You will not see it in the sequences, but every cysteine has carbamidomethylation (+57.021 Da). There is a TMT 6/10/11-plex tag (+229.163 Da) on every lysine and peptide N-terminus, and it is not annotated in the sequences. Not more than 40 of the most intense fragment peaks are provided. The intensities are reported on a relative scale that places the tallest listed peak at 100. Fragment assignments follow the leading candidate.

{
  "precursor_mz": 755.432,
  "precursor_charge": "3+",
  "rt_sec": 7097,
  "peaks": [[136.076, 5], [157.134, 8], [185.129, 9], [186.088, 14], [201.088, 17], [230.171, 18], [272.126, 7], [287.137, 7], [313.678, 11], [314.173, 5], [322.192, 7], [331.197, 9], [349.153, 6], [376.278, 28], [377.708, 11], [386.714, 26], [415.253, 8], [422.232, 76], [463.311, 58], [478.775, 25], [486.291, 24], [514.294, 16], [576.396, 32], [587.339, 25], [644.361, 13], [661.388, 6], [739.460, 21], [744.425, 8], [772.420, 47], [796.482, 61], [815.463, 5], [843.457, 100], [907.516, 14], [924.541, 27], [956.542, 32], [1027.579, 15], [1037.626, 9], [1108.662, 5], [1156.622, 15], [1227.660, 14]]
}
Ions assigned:
376.278 y1 +K
463.311 y2 +S
576.396 y3 +L
739.460 y4 +Y
796.482 y5 +G
924.541 y6 +Q
1037.626 y7 +I
1108.662 y8 +A
415.253 b2 +NA
486.291 b3 +A
587.339 b4 +T
644.361 b5 +G
772.420 b6 +Q
843.457 b7 +A
956.542 b8 +L
1027.579 b9 +A
1156.622 b10 +E
1227.660 b11 +A
907.516 y6-NH3
744.425 a6
815.463 a7
157.134 internal AL-CO
185.129 internal AL
186.088 internal GQ
201.088 internal AE
272.126 internal AEA
287.137 internal TGQ
314.173 internal LAE
349.153 internal QGY
136.076 imm. Y
230.171 tag ion
Putative peptide: NAATGQALAEAIQGYLSK
Conf.: 99%
Modified residues: only the fixed ones
Chemical formula: C94[13C]8H168N24[15N]2O31
Theoretical neutral mass: 2263.2578 Da
Intensity explained: 78%
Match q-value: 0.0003
Protein match: 4-phytase (Dhaf_0453, B8G1Z7)
Protein's organism: Desulfitobacterium hafniense
Neutral mass: 2263.274 Da
Termini: one end was not made by the enzyme
Order taken from the database: N1-A2

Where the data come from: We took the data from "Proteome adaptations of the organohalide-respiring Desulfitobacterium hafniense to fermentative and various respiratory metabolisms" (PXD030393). The sample derives from Desulfitobacterium hafniense DCB-2. Sample details: strain: DCB-2; material: cells; extract: OFF-Gel peptide fraction; fraction: 07. The proteins had been digested by trypsin. Which instrument and fragmentation? Orbitrap Fusion Lumos and HCD.